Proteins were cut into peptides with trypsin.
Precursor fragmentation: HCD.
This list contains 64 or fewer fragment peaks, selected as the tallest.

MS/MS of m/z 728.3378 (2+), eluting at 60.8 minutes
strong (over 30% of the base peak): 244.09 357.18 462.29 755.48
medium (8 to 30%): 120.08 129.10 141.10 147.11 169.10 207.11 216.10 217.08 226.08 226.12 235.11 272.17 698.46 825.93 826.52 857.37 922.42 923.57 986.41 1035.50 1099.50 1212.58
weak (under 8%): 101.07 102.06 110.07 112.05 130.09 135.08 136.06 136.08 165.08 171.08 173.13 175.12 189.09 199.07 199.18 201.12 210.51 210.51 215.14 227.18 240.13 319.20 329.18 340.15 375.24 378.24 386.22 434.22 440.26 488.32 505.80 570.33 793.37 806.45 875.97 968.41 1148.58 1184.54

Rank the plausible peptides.
NELLEEFM(ox)DTAK - near certain

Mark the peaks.
ion	m/z
imm. E	102.06
imm. F	120.08
y1-H2O	129.10
y1-NH3	130.09
y1	147.11
y2-NH3	201.12
a2	216.10
b2-H2O	226.08
b2	244.09
y3	319.20
a3	329.18
b3-NH3	340.15
b3	357.18
y4	434.22
y7-CH4SO	793.37
y7	857.37
y8-CH4SO	922.42
y8-H2O	968.41
y8	986.41
y9-CH4SO	1035.50
y9	1099.50
y10-CH4SO	1148.58
y10	1212.58

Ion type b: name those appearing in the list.
b2 and b3.

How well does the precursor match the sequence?
From the calculated m/z, 728.3372, an error of +0.8 ppm follows.

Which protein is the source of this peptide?
Small ribosomal subunit protein mS39 (Ptcd3, Q14C51), residues 608 to 619.